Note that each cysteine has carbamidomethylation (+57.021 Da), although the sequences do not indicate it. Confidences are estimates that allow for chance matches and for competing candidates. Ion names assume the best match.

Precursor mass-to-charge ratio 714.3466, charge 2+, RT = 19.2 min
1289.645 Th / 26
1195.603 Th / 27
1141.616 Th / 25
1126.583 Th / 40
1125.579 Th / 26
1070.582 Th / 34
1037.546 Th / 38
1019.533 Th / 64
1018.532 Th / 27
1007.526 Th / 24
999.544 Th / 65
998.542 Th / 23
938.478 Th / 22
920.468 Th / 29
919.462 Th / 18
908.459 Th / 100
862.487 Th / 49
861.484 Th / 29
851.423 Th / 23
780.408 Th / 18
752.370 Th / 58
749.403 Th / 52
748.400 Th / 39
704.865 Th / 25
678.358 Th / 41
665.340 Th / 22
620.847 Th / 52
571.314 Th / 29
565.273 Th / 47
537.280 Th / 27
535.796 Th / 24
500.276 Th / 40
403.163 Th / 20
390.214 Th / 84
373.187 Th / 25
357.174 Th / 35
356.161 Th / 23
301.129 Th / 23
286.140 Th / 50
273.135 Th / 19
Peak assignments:
390.214	y4+
537.280	y5+
665.340	y7+
752.370	y8+
851.423	y9+
908.459	y10+
1007.526	y11+
1195.603	y13+
373.187	y4-NH3+
403.163	b4-H2O+
Peptide call: TMSTVGVSGAFSGAR 90%
Calculated mass: 1426.6875 Da
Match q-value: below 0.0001
Neutral mass: 1426.679 Da
Stretches of unproven order: T1-M2, S3-T4, G9-A10, S12-R15

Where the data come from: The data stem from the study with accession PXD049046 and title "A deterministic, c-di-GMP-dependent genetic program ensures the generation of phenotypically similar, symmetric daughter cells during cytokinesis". The origin of the sample is Myxococcus xanthus. Sample conditions: material: cells; treatment: biotin 100 µM and cephalexin 35 µg/ml; time: 4 h; medium: 1% CTT liquid medium; extract: streptavidin enrichment of biotinylated proteins, on-bead tryptic digest. The peptides result from digestion with trypsin. Instrument and fragmentation method: Orbitrap Exploris 480, HCD.